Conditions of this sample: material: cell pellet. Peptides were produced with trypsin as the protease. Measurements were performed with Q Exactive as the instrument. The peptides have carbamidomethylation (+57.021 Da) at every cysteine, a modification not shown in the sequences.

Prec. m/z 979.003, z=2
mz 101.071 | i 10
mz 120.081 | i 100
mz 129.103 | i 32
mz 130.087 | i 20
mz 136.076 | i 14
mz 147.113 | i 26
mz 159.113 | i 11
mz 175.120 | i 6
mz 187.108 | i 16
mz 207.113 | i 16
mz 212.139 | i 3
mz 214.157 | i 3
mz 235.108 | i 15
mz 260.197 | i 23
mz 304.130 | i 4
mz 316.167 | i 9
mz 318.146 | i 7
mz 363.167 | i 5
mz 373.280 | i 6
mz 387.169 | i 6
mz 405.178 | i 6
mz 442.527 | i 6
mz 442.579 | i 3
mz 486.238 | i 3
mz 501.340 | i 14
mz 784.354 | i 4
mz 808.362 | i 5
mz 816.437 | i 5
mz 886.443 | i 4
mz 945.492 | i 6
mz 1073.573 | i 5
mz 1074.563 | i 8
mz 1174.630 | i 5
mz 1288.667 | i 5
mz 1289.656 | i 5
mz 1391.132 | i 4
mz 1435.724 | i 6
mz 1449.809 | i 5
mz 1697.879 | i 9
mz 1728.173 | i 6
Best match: VSFSTFNTKEEADQLLK (firm)
Mods: none; Monoisotopic mass: 1955.9840 Da; Intensity explained: 76%; Bond coverage: 11 of 16; Neutral mass: 1955.991 Da
Fragment assignments:
mz 101.071 | i 10 | assignment imm Q
mz 120.081 | i 100 | assignment imm F
mz 129.103 | i 32 | assignment y1-H2O
mz 130.087 | i 20 | assignment y1-NH3
mz 136.076 | i 14 | assignment ?
mz 147.113 | i 26 | assignment y1
mz 159.113 | i 11 | assignment a2
mz 175.120 | i 6 | assignment ?
mz 187.108 | i 16 | assignment b2
mz 207.113 | i 16 | assignment internal SF-CO
mz 212.139 | i 3 | assignment ?
mz 214.157 | i 3 | assignment ?
mz 235.108 | i 15 | assignment internal SF
mz 260.197 | i 23 | assignment y2
mz 304.130 | i 4 | assignment ?
mz 316.167 | i 9 | assignment b3-H2O
mz 318.146 | i 7 | assignment ?
mz 363.167 | i 5 | assignment internal TFN
mz 373.280 | i 6 | assignment y3
mz 387.169 | i 6 | assignment ?
mz 405.178 | i 6 | assignment ?
mz 442.527 | i 6 | assignment ?
mz 442.579 | i 3 | assignment ?
mz 486.238 | i 3 | assignment ?
mz 501.340 | i 14 | assignment y4
mz 784.354 | i 4 | assignment b14-NH3²⁺
mz 808.362 | i 5 | assignment ?
mz 816.437 | i 5 | assignment y7
mz 886.443 | i 4 | assignment ?
mz 945.492 | i 6 | assignment y8
mz 1073.573 | i 5 | assignment y9
mz 1074.563 | i 8 | assignment ?
mz 1174.630 | i 5 | assignment y10
mz 1288.667 | i 5 | assignment y11
mz 1289.656 | i 5 | assignment ?
mz 1391.132 | i 4 | assignment ?
mz 1435.724 | i 6 | assignment y12
mz 1449.809 | i 5 | assignment ?
mz 1697.879 | i 9 | assignment ?
mz 1728.173 | i 6 | assignment ?